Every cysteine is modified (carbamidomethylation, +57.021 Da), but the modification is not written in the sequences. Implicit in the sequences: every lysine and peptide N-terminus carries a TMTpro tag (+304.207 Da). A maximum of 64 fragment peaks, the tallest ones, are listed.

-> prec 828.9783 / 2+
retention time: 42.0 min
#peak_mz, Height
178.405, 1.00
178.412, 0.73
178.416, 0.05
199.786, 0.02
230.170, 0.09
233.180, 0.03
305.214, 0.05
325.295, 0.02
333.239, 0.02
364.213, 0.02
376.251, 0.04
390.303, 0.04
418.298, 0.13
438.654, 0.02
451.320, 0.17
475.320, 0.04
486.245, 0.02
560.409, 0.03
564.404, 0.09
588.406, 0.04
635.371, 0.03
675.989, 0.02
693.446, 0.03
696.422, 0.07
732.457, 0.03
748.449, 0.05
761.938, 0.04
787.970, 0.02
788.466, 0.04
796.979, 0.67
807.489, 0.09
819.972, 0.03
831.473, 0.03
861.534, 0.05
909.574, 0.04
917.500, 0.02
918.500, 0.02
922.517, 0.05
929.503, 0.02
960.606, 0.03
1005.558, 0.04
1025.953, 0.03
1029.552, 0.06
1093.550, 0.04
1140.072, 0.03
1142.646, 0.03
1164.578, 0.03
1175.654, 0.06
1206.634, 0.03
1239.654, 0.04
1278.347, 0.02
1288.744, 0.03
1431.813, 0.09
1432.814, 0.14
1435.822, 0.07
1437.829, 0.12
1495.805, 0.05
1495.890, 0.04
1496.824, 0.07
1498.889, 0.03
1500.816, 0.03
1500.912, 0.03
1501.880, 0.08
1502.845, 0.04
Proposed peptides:
#1 LGLM[+15.9949]DNEIK, confident, 99%
Calculated mass: 1655.9413 Da; Precursor mass error: +0.4 ppm; Bond coverage: 8 of 8; Observed mass: 1655.942 Da; Order not fixed by the main ion series: none
Fragment assignments: y1 (451.32) | y2 (564.40) | y3 (693.45) | y4 (807.49) | y5 (922.52) | y8 (1239.65) | b1 (418.30) | b2 (475.32) | b3 (588.41) | b7 (1093.55) | b8 (1206.63) | y6-CH4SO (1005.56) | y8-CH4SO (1175.65) | b7-CH4SO (1029.55) | a1 (390.30) | a3 (560.41) | parent-CH4SO²⁺ (796.98) | parent-H2O²⁺ (819.97) | intact tag (305.21)

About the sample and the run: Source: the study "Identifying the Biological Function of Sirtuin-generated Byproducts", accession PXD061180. The sample was prepared from Homo sapiens. Recorded for this sample: strain: HCT116; material: cell lysate; extract: soluble fraction after 48-58 °C heat gradient; multiplexed treatments: water control, O-acetyl-ADP-ribose, ADP-ribose, nicotinamide, NAD, AMP (1 mM each). The proteins underwent trypsin digestion. How were the spectra acquired? On Orbitrap Fusion Lumos, using HCD.